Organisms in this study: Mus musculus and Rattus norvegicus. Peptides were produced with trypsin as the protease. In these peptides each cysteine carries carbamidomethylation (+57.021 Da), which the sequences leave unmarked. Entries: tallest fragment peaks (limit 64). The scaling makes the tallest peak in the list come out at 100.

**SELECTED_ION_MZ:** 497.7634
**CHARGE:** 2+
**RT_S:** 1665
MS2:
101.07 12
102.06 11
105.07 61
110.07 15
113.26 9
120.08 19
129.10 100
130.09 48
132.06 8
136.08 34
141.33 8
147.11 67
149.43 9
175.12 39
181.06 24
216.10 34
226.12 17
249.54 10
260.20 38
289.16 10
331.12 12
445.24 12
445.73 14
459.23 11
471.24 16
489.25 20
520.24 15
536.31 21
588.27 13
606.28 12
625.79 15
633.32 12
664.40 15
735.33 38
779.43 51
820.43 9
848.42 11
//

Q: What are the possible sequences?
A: TNDFEKLK (0.95)

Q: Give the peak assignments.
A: 129.10 y1-H2O, 147.11 y1, 779.43 y6, 130.09 y1-NH3, 735.33 b6, 260.20 y2, 216.10 b2, 489.25 precursor-NH3++, 120.08 imm(F), 664.40 y5, 520.24 int. DFEK, 331.12 b3, 848.42 b7, 102.06 imm(E)

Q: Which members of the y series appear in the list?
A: y1, y2, y5 and y6.

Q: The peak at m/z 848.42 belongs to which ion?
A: The identity of the m/z 848.42 peak is b7: the first 7 residues (TNDFEKL), charge 1+.

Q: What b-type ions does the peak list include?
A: b2, b3, b6 and b7.